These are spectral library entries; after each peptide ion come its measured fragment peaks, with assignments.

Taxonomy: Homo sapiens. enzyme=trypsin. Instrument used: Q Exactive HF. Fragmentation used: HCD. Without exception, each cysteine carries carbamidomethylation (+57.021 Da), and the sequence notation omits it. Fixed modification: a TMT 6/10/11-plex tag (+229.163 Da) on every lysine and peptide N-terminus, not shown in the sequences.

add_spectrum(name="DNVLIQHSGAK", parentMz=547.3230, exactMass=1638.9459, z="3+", peaks={110.072: (93, "imm(H)"), 120.081: 4, 136.076: 7, 158.092: 4, 173.150: 5, 175.119: 7, 175.156: 3, 176.160: 4, 186.153: 5, 188.160: 5, 197.103: (3, "int. HS-28"), 209.391: 7, 220.119: 5, 221.103: 10, 225.098: (8, "int. HS"), 230.170: (80, "tag ion"), 230.176: 10, 247.196: 4, 248.114: 4, 248.181: 10, 249.098: 8, 273.212: 8, 275.191: 4, 301.243: 10, 315.259: 3, 329.238: 3, 331.217: 3, 345.197: (14, "b1"), 355.711: (6, "y5-18^2"), 359.212: 3, 364.716: (4, "y5^2"), 376.219: 3, 376.276: (40, "y1"), 384.296: 3, 427.249: 3, 431.245: (5, "a2"), 447.312: (12, "y2"), 459.240: (49, "b2"), 473.255: 6, 504.334: (43, "y3"), 509.311: 3, 515.266: 3, 515.339: 10, 530.314: (47, "a3"), 557.303: 4, 557.325: 3, 557.349: 3, 558.308: (100, "b3"), 573.356: (5, "y4-18"), 591.366: (67, "y4"), 601.351: 8, 643.397: (11, "a4"), 670.388: 4, 671.392: (97, "b4"), 710.413: (4, "y5-18"), 728.425: (17, "y5"), 756.484: (5, "a5"), 784.476: (32, "b5"), 801.502: 5, 839.458: (6, "y6-17"), 875.552: 4, 912.535: (16, "b6"), 935.517: 3, 938.532: 6})
How sure: 99%

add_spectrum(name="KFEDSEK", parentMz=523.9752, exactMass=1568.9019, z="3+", peaks={110.072: 7, 120.081: (8, "imm(F)"), 173.150: 7, 175.119: 6, 175.156: 4, 176.160: 9, 185.127: 10, 186.153: 6, 188.160: 11, 209.100: 4, 230.170: (100, "tag ion"), 230.176: 7, 247.197: 8, 248.181: 6, 248.187: 4, 273.212: 5, 280.220: 13, 294.218: (7, "b1^2"), 301.207: 8, 315.259: 5, 343.254: 4, 353.754: 9, 376.276: (29, "y1"), 418.276: 7, 429.266: 8, 429.302: 4, 432.273: (8, "b3^2"), 432.312: 4, 453.794: 7, 487.272: 7, 489.787: (26, "b4^2"), 505.318: (10, "y2"), 542.350: 4, 560.397: 4, 583.828: 4, 587.429: (4, "b1"), 592.351: (31, "y3"), 597.824: (5, "b6^2"), 606.829: 8, 616.339: 5, 670.877: 7, 671.391: 5, 697.884: 4, 706.393: 12, 706.895: 29, 708.400: 20, 763.408: 4, 817.498: 4, 820.440: 5, 821.440: 9, 823.450: 7, 836.419: (6, "y5"), 888.464: 12, 888.535: 20, 891.549: 9, 892.534: 6, 978.566: (5, "b4"), 983.488: (11, "y6"), 1237.632: 4, 1253.658: 9, 1255.656: 12, 1257.660: 5, 1259.678: 10, 1261.672: 6})
How sure: 99%

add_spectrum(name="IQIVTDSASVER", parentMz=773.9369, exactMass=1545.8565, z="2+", peaks={110.072: 23, 112.087: (4, "imm(R-17)"), 115.087: 6, 116.071: 5, 120.081: 7, 133.061: 3, 136.076: 10, 158.092: (8, "y1-17"), 159.092: 9, 173.150: 6, 175.119: (30, "y1"), 176.160: 4, 176.166: 5, 186.153: 7, 188.160: 3, 188.166: 4, 209.270: 8, 227.103: 4, 229.167: 3, 230.170: (100, "tag ion"), 230.176: 25, 232.140: 5, 242.150: 3, 287.135: (4, "y2-17"), 287.191: 3, 301.243: 9, 315.259: (16, "a1"), 329.238: 20, 330.233: 3, 331.218: 3, 343.254: (23, "b1"), 358.234: 3, 359.213: 5, 376.275: 15, 384.297: 5, 400.313: 3, 402.219: 17, 428.306: 24, 430.250: 4, 471.313: (20, "b2"), 473.257: 4, 501.288: 5, 541.391: 14, 556.403: (3, "a3"), 568.365: 7, 578.834: 3, 584.326: 3, 584.397: (12, "b3"), 602.336: 4, 619.364: 3, 640.460: 4, 648.331: (25, "y6"), 683.465: (10, "b4"), 864.405: (4, "y8"), 899.539: (7, "b6"), 963.475: (7, "y9"), 1076.554: (5, "y10"), 1144.524: 6, 1145.527: 12, 1204.616: (7, "y11"), 1388.738: 6, 1389.740: 7, 1391.749: 3, 1392.746: 10})
How sure: 99%

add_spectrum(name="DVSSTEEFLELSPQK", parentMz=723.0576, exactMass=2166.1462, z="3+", peaks={110.072: 14, 115.087: 3, 120.081: (100, "imm(F)"), 136.076: 5, 157.097: 3, 175.119: 4, 197.129: 4, 201.123: (4, "int. LS"), 213.087: (4, "int. TE-18"), 215.139: (6, "int. LE-28"), 226.119: (5, "int. PQ"), 230.170: (42, "tag ion"), 230.177: 5, 231.098: (3, "int. TE"), 233.165: (8, "int. FL-28"), 241.082: (6, "int. EE-18"), 243.134: (11, "int. LE"), 249.123: (3, "int. EF-28"), 259.092: (10, "int. EE"), 261.160: (5, "int. FL"), 277.118: (3, "int. EF"), 292.684: (5, "y3-17^2"), 301.197: (19, "y3^2"), 312.155: 5, 342.182: 10, 345.197: (14, "b1"), 351.187: 5, 376.276: (55, "y1"), 406.703: 6, 415.708: 9, 416.271: (5, "a2"), 427.217: (5, "int. ELSP"), 444.266: (15, "b2"), 447.313: 5, 462.219: 3, 471.224: 5, 487.308: (11, "y2-17"), 489.235: 3, 489.360: 4, 496.272: 3, 504.334: (25, "y2"), 531.298: (15, "b3"), 559.356: 4, 590.336: (3, "a4"), 600.319: (8, "b4-18"), 601.387: (77, "y3"), 618.330: (16, "b4"), 683.355: 3, 688.419: (35, "y4"), 691.382: (3, "a5"), 701.366: (17, "b5-18"), 719.377: (20, "b5"), 772.404: 8, 801.503: (10, "y5"), 820.424: (6, "a6"), 830.409: (6, "b6-18"), 848.420: (46, "b6"), 853.425: 3, 930.545: (5, "y6"), 949.467: (12, "a7"), 959.452: (5, "b7-18"), 977.463: (100, "b7"), 1096.537: (6, "a8"), 1124.531: (28, "b8")})
How sure: 99%